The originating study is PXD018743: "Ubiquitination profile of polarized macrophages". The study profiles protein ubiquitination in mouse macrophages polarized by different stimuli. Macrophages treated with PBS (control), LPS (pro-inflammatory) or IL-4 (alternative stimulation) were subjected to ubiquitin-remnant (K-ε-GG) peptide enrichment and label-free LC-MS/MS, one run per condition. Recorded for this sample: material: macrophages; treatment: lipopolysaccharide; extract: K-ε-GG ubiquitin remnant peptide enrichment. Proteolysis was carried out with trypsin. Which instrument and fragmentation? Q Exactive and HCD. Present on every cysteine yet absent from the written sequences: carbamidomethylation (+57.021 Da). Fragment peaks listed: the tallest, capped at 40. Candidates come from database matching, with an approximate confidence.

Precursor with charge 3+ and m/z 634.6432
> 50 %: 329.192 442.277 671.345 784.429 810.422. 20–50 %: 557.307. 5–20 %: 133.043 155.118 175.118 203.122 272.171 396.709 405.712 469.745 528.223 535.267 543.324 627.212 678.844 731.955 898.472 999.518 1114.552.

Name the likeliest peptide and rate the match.
AGTCGVK[GG]DTNLNDLGPR
Reliability: near certain

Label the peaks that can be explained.
imm. C(cam) = 133.043, y1 = 175.118, y2 = 272.171, y3 = 329.192, y4 = 442.277, b6-H2O = 528.223, y5 = 557.307, y6 = 671.345, y11++ = 678.844, y7 = 784.429, y8 = 898.472, y9 = 999.518, y10 = 1114.552